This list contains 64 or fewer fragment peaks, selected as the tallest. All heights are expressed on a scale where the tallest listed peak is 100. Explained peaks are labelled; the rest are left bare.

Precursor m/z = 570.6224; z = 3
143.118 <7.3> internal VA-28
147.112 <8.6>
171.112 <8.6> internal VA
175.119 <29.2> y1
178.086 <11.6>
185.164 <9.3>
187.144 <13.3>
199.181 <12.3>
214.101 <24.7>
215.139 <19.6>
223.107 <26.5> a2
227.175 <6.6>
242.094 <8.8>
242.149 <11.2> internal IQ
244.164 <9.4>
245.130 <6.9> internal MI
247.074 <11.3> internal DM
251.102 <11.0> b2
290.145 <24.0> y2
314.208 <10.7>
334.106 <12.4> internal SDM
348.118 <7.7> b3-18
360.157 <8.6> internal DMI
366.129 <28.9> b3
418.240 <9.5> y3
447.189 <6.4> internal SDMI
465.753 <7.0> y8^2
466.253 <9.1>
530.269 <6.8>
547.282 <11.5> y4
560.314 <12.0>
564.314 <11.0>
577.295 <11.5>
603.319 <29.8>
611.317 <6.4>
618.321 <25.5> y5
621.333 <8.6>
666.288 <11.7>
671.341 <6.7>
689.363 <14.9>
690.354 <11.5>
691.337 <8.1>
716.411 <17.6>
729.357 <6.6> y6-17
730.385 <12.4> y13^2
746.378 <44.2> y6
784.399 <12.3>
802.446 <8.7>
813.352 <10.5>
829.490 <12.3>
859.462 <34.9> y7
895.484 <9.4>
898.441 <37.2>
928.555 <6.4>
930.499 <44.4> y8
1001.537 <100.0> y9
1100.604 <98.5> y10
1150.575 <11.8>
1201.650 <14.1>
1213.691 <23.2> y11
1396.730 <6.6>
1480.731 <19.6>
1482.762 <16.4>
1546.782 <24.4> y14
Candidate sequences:
- YSDMIVAAIQAEKN(deam)R (confident)
Molecular formula: C73H120N20O25S
Theoretical neutral mass: 1708.8454 Da
Error: -0.0 ppm
Intensity explained: 58%
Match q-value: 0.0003
Protein: Histone H1.0 (H1-0, P07305)
Taxon: Homo sapiens

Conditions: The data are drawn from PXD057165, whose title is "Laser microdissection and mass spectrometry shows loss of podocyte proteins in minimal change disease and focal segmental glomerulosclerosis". The specimen is from Homo sapiens. Experimental condition: material: kidney glomeruli (laser-microdissected, FFPE biopsy); clinical group: membranous nephropathy. The proteins were cleaved with trypsin. Spectra were acquired on Q Exactive.